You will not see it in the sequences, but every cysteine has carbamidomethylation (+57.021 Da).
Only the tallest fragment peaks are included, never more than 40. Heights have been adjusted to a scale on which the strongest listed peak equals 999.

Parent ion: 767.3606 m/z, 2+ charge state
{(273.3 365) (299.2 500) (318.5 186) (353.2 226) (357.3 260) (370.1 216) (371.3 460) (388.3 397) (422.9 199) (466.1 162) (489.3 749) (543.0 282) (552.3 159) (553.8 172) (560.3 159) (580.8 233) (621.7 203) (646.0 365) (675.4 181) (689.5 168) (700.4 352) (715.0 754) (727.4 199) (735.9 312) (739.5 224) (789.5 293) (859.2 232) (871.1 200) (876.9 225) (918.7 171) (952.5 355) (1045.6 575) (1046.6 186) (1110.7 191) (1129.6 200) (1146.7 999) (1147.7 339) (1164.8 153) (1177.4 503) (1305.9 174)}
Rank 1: LGWPQYNWTPNSA
Confidence: almost certain, 99%
PTMs: none
Theoretical neutral mass: 1532.7048 Da
Precursor error: +1.2 ppm
Intensity explained: 42%
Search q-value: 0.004
Peptide ends: one end was not made by the enzyme
Fragment annotation:
{(273.3 365)(y3-H2O) (299.2 500)(n/a) (318.5 186)(n/a) (353.2 226)(n/a) (357.3 260)(b3) (370.1 216)(n/a) (371.3 460)(n/a) (388.3 397)(y4) (422.9 199)(n/a) (466.1 162)(n/a) (489.3 749)(y5) (543.0 282)(n/a) (552.3 159)(n/a) (553.8 172)(n/a) (560.3 159)(n/a) (580.8 233)(n/a) (621.7 203)(n/a) (646.0 365)(n/a) (675.4 181)(y6) (689.5 168)(n/a) (700.4 352)(n/a) (715.0 754)(n/a) (727.4 199)(b6-H2O) (735.9 312)(n/a) (739.5 224)(n/a) (789.5 293)(y7) (859.2 232)(n/a) (871.1 200)(n/a) (876.9 225)(n/a) (918.7 171)(n/a) (952.5 355)(y8) (1045.6 575)(b8) (1046.6 186)(b8+i) (1110.7 191)(n/a) (1129.6 200)(b9-NH3) (1146.7 999)(b9) (1147.7 339)(b9+i) (1164.8 153)(n/a) (1177.4 503)(n/a) (1305.9 174)(n/a)}

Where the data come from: Derived from Sus scrofa domesticus. Sample conditions: strain: Pietrain; material: epididymal spermatozoa; health: mature fertile; fraction: gel band 17; extract: SDS extraction, SDS-PAGE in-gel tryptic digest. Digestion: trypsin. MS instrument: LTQ Orbitrap Velos | fragmentation: CID. Fragment masses are of low resolution, good to about 0.5 m/z.